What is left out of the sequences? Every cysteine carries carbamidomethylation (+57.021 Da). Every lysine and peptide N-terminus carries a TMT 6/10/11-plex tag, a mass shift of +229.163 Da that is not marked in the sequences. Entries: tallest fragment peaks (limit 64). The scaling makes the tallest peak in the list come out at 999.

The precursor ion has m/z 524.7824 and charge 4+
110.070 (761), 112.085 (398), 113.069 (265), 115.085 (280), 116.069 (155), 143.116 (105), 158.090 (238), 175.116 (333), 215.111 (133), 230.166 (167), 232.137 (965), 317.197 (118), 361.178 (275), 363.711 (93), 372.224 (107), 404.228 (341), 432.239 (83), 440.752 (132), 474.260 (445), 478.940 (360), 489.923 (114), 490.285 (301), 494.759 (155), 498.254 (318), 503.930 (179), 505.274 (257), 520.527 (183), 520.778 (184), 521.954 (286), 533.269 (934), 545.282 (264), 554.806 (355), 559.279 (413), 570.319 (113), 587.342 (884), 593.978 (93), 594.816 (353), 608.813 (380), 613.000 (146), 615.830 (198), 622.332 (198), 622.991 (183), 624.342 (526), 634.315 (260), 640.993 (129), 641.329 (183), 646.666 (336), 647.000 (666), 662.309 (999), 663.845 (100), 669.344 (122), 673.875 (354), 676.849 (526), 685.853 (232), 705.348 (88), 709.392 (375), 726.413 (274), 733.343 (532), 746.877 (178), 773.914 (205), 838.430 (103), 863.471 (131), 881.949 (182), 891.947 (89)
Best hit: SSEEAVREVHRLIEGR
Conf.: secure
Not ruled out: none found
Theoretical neutral mass: 2095.1337 Da
From protein: Tubulin polymerization-promoting protein (Tppp, Q7TQD2)
Protein positions: 131-146
Neutral mass: 2095.100 Da
Order taken from the database: V6-R7
Annotated peaks: 110.070 imm. H, 112.085 imm. R-17, 158.090 y1-17, 175.116 y1, 215.111 y2-17, 230.166 cleaved tag, 232.137 y2, 317.197 b1, 361.178 y3, 363.711 y6-17^2+, 372.224 y6^2+, 404.228 b2, 432.239 y7-17^2+, 440.752 y7^2+, 474.260 y4, 478.940 y12^3+, 490.285 y8^2+, 494.759 b7^2+, 503.930 b11^3+, 505.274 a3, 520.527 prec-17^4+, 520.778 prec-17^4+ isotope, 521.954 y13^3+, 533.269 b3, 554.806 y9^2+, 559.279 b8^2+, 570.319 y5-17, 587.342 y5, 593.978 y15^3+, 608.813 b9^2+, 622.332 b14^3+, 624.342 y10-17^2+, 634.315 a4, 662.309 b4, 673.875 y11-17^2+, 705.348 a5, 709.392 y12-17^2+, 726.413 y6-17, 733.343 b5, 746.877 b11-17^2+, 773.914 y13-17^2+, 838.430 y14-17^2+, 863.471 y7-17, 881.949 y15-17^2+

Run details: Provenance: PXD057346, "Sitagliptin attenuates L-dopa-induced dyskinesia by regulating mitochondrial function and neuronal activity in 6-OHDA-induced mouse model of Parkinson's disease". Source species: Mus musculus. Sample details: run type: fraction series; material: striatum; mixed conditions: vehicle + L-dopa and sitagliptin + L-dopa; fraction: fraction 03. Protease for the digest: trypsin. Precursors were fragmented using HCD; instrument: Orbitrap Exploris 240.